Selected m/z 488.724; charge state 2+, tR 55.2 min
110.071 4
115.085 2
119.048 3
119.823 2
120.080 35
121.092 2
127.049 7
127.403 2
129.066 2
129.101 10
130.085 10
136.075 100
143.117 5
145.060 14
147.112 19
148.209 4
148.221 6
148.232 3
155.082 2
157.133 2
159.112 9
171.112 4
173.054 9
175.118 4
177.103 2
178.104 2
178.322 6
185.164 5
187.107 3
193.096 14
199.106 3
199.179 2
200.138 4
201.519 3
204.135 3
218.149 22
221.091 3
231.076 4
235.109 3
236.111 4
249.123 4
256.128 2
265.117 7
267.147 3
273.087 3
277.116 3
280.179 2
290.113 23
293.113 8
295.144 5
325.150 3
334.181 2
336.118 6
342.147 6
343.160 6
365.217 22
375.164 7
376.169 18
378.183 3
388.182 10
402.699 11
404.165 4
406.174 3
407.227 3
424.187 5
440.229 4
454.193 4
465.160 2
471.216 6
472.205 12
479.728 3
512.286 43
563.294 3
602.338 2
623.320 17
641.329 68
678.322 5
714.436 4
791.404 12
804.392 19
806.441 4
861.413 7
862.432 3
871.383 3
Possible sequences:
* DGYEFFAK (99%)
Formula: C47H61N9O14
Theoretical neutral mass: 975.4338 Da
Intensity explained: 65%
Backbone bonds with an ion: 7 of 7
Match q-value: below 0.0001
Measured neutral mass: 975.433 Da
Residues whose order the peaks leave open: none
Peak labels:
147.11 y1 +K
218.15 y2 +A
365.22 y3 +F
512.29 y4 +F
641.33 y5 +E
804.39 y6 +Y
402.70 y6(2+)
861.41 y7 +G
173.05 b2 +DG
336.12 b3 +Y
465.16 b4 +E
129.10 y1-H2O
130.09 y1-NH3
200.14 y2-H2O
623.32 y5-H2O
145.06 a2
193.10 int(GY-CO)
221.09 int(GY)
249.12 int(EF-CO)
265.12 int(YE-CO)
267.15 int(FF-CO)
277.12 int(EF)
293.11 int(YE)
295.14 int(FF)
406.17 int(EFF-H2O)
424.19 int(EFF)
120.08 Imm-F
136.08 Imm-Y

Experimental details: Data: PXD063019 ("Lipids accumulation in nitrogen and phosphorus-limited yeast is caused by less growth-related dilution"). The study's record names Yarrowia lipolytica and Rhodotorula toruloides. The digest was prepared with trypsin. Fragment ions were generated by HCD.